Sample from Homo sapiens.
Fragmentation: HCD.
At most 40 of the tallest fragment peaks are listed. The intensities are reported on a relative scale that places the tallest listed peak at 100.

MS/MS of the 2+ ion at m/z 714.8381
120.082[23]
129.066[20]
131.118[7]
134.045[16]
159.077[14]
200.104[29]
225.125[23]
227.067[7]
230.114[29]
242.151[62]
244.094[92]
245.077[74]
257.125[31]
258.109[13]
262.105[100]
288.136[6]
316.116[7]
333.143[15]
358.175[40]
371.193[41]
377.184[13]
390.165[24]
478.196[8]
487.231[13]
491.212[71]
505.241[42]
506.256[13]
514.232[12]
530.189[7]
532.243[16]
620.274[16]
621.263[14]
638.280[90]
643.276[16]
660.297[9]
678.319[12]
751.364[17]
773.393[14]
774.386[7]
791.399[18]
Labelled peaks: 134.045 y1 +D | 262.105 y2 +Q | 333.143 y3 +A | 390.165 y4 +G | 491.212 y5 +T | 638.280 y6 +F | 751.364 y7 +I | 242.151 b2 +LQ | 371.193 b3 +E | 678.319 b6 +YGS | 791.399 b7 +I | 244.094 y2-H2O | 245.077 y2-NH3 | 316.116 y3-NH3 | 620.274 y6-H2O | 621.263 y6-NH3 | 225.125 b2-NH3 | 660.297 b6-H2O | 773.393 b7-H2O | 129.066 GA internal | 159.077 TG internal | 200.104 AQ internal | 230.114 TGA internal | 257.125 GAQ internal | 258.109 QE internal | 358.175 TGAQ internal | 377.184 FTGA internal | 478.196 QEYG internal | 120.082 Imm-F
Likeliest peptide: LQEYGSIFTGAQD 0.99
Modifications: none
Theoretical neutral mass: 1427.6569 Da
Measured neutral mass: 1427.662 Da
Order taken from the database: L1-Q2, Y4-S6